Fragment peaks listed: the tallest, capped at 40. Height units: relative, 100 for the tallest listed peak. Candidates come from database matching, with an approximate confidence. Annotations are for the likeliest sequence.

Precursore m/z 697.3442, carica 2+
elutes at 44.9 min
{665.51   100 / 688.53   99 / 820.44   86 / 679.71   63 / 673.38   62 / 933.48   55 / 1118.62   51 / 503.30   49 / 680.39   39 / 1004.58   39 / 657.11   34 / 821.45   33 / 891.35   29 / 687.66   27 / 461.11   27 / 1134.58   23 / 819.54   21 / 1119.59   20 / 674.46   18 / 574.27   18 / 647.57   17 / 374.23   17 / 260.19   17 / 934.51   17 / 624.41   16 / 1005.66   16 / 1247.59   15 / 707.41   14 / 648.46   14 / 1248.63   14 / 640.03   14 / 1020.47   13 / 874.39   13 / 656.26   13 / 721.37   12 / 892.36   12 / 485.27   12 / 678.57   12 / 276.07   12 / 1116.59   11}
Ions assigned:
  260.19 y2 +LK
  374.23 y3 +N
  503.30 y4 +E
  673.38 y6 +GI
  820.44 y7 +M[Oxidation]
  933.48 y8 +L
  1004.58 y9 +A
  1118.62 y10 +N
  276.07 b2 +M[Oxidation]Q
  461.11 b4 +NA
  574.27 b5 +L
  721.37 b6 +M[Oxidation]
  891.35 b8 +GI
  1020.47 b9 +E
  1134.58 b10 +N
  1247.59 b11 +L
  485.27 y4-H2O
  656.26 y6-NH3
  874.39 b8-NH3
  688.53 precursor-H2O^2
  674.46 y6+i
  821.45 y7+i
  892.36 b8+i
  934.51 y8+i
  1005.66 y9+i
  1119.59 y10+i
  1248.63 b11+i
Proposed peptide: M[Oxidation]QNALM[Oxidation]GIENLK - 0.99
PTMs: oxidation on M1 and oxidation on M6; Molecular formula: C57H100N16O20S2; Calculated mass: 1392.6741 Da; Share of listed intensity explained: 67%; Bond coverage: 9 of 11

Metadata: Recorded for this sample: medium: YCFA medium. The proteins were cleaved with trypsin. The experiment used CID for fragmentation. Expect fragment mass errors of up to 0.5 m/z.